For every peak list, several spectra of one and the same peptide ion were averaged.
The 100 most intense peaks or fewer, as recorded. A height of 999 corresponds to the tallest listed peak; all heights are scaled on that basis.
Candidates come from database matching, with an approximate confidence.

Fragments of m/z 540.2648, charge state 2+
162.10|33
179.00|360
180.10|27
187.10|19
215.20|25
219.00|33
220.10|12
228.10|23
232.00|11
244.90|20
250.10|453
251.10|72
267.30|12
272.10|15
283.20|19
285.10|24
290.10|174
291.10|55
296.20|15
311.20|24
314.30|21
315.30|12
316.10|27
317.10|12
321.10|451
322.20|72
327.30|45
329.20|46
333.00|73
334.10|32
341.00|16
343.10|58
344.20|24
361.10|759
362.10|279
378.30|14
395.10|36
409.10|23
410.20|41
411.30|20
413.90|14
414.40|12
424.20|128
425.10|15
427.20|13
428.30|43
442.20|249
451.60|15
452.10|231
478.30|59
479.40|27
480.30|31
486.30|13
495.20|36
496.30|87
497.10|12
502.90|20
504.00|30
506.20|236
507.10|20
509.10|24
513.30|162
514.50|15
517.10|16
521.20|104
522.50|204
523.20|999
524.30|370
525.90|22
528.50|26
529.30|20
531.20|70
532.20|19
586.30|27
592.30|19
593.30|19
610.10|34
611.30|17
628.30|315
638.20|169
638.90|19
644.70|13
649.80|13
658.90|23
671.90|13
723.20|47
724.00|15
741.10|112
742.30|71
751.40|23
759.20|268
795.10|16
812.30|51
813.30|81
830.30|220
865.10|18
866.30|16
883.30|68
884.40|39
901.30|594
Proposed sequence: TLNLVSMAAC(+57.02)
Confidence: 99%
Share of listed intensity explained: 58%
Backbone bonds with an ion: 7 of 9
Order not shown by the fragments: T1-L2, V5-S6
Fragment ions: 179.00 is y1; 250.10 is y2; 321.10 is y3; 452.10 is y4; 638.20 is y6; 215.20 is b2; 329.20 is b3; 442.20 is b4; 628.30 is b6; 759.20 is b7; 830.30 is b8; 901.30 is b9; 521.20 is y5-H2O; 311.20 is b3-H2O; 424.20 is b4-H2O; 523.20 is b5-H2O; 812.30 is b8-H2O; 813.30 is b8-NH3; 513.30 is a5; 524.30 is b5-H2O 13C

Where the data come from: organism=Gallus gallus. The data were collected using CID fragmentation. Fragment m/z values are accurate only to about 0.5.